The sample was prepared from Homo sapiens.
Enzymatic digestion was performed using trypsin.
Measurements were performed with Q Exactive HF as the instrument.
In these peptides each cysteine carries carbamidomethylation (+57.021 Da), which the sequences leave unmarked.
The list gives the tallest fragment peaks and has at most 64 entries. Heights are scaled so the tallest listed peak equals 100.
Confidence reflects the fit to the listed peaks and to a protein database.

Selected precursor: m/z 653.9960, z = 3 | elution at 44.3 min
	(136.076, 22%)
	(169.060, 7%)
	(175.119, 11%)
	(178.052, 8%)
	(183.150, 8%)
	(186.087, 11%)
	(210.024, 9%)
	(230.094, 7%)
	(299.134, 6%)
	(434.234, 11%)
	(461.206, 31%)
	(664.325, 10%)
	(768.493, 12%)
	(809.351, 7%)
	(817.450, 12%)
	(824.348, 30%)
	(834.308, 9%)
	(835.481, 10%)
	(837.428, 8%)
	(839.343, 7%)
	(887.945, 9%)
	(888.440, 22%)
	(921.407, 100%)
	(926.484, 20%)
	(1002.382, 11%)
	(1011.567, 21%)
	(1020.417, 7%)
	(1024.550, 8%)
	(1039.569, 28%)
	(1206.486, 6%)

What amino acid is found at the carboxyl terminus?
Residue: arginine (R).

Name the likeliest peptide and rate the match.
GQTIRPICLPCTEGTTR (99%)

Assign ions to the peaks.
169.06: b2-NH3, 175.12: y1, 186.09: b2, 434.23: y4, 461.21: y8++, 664.33: y6, 824.35: y7, 837.43: y14++, 887.95: y15++, 921.41: y8, 926.48: b8, 1039.57: b9

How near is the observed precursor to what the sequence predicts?
The calculated m/z equals 653.9961; accordingly, the error equals -0.2 ppm.

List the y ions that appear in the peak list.
y1, y4, y6, y7, y8, y14 and y15.